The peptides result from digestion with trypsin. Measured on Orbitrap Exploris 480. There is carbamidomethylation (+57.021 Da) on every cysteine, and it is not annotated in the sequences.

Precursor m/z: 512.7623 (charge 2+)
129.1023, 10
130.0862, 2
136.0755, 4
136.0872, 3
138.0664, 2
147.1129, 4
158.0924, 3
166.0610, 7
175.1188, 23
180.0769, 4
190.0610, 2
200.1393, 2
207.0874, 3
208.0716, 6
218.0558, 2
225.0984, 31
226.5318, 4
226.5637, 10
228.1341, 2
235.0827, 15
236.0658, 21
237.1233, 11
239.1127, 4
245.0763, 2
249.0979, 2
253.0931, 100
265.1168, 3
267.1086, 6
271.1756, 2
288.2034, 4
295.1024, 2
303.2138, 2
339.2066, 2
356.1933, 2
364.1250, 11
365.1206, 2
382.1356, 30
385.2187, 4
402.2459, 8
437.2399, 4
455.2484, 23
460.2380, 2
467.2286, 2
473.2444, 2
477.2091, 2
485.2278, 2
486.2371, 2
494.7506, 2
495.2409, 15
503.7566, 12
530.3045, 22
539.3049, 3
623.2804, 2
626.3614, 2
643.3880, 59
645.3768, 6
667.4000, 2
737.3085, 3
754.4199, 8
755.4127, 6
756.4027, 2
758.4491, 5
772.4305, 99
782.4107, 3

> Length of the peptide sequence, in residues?
The peptide has 8 residues.

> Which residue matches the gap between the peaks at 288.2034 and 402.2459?
The residue mass of asparagine (N) is 114.0429, which matches the gap of 114.0425.

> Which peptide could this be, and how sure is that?
  DHELQNIR: confident, 99%

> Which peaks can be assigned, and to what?
158.0924,y1-NH3
175.1188,y1
200.1393,int NI-CO
225.0984,a2
228.1341,int NI
235.0827,b2-H2O
239.1127,int HE-CO
249.0979,int HE-H2O
253.0931,b2
267.1086,int HE
271.1756,y2-NH3
288.2034,y2
356.1933,int LQN
364.1250,b3-H2O
382.1356,b3
385.2187,y3-NH3
402.2459,y3
455.2484,y7²⁺
477.2091,b4-H2O
503.7566,parent-H2O²⁺
530.3045,y4
623.2804,b5
626.3614,y5-NH3
643.3880,y5
754.4199,y6-H2O
772.4305,y6

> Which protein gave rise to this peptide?
Mismatch repair ATPase (MutS family) (Ferpe_0544, H9UAY9), residues 253 to 260.

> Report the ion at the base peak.
The peak at m/z 253.0931 belongs to b2, i.e. the first 2 residues (DH), charge 1+.

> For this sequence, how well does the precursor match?
Calculated m/z: 512.7622; error: +0.3 ppm.

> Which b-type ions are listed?
b2, b3 and b5.